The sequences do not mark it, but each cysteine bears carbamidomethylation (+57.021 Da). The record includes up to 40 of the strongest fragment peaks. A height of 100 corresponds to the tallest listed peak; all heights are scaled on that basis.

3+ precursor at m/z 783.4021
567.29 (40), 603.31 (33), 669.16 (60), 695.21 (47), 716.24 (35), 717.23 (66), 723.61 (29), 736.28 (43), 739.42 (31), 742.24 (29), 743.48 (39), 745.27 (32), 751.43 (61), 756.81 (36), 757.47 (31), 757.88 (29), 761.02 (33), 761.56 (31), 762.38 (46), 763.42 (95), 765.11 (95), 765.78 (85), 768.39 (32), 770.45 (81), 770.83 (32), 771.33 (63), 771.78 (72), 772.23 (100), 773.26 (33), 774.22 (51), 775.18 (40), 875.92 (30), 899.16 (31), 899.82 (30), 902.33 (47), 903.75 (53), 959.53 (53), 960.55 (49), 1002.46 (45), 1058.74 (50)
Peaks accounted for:
959.53,y8
Match: RLGCFNGDRLSLLQQNEATR - 45%; else VQLAETYLSQAALGDANADAIGR picked at isotope +1 - 20%
The evidence is split between these peptides.
Measured neutral mass: 2347.184 Da

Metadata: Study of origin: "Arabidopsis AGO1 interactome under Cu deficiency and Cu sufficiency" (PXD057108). Sampled organism(s): Arabidopsis thaliana. The study searches for proteins interacting with ARGONAUTE 1 (AGO1) in Arabidopsis seedlings grown under copper deficiency or copper sufficiency. Twin-Strep-tagged AGO1 complexes from independent transgenic lines were affinity purified and identified by tandem MS, with a TST-GFP line as a control for nonspecific binding. Sample conditions: strain: Col-0; material: seedlings; time: 12 days growth; extract: Strep-Tactin affinity purification of TST-AGO1 complexes. Digestion of the proteins employed trypsin. MS instrument: Orbitrap Fusion | fragmentation: CID. Fragment tolerance: 0.5 m/z.